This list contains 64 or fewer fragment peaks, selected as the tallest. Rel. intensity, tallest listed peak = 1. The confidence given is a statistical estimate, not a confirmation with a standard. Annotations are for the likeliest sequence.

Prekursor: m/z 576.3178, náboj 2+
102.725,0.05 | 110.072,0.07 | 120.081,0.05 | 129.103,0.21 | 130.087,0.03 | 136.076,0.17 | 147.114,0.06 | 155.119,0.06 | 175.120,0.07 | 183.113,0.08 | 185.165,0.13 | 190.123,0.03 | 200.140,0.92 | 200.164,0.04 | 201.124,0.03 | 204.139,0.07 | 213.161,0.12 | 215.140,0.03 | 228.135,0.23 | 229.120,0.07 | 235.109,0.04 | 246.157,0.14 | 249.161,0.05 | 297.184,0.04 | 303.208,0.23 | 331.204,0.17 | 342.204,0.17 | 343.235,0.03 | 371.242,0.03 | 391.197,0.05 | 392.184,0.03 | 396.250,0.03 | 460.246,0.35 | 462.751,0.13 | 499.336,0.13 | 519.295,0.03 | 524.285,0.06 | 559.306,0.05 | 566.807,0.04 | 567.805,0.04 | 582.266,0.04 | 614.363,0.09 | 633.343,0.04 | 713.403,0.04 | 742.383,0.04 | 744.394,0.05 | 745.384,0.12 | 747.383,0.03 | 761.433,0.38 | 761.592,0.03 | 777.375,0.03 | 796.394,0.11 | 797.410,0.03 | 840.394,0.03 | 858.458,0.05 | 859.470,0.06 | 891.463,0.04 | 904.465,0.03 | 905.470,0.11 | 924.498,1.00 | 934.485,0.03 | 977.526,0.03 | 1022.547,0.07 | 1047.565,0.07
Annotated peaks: 924.498: y7; 200.140: a2; 761.433: y6; 228.135: b2; 129.103: y1-H2O; 136.076: immonium Y; 462.751: y7++; 499.336: y4; 614.363: y5; 147.114: y1; 120.081: immonium F; 391.197: b3; 582.266: int YFDR; 567.805: precursor-NH3++; 519.295: y8++; 130.087: y1-NH3; 343.235: y3
Possible sequences: {"NIYFDRPVK": "99%"}
Mods: none
Mass error: +6.6 ppm
Backbone bonds with an ion: 7 of 8
Neutral mass: 1150.621 Da
Residues the ladder does not order: P7-V8

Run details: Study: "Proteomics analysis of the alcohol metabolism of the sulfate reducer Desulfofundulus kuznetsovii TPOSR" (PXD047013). Sample origin: Desulfofundulus sp. TPOSR. Sample conditions: strain: TPOSR (DSM 110707); genome: GCF_011393055.1; material: cells; treatment: lactate (20 mM) as electron donor; time: mid-exponential phase. Digestion protease: trypsin. Precursors were fragmented using HCD; instrument: Orbitrap Exploris 480.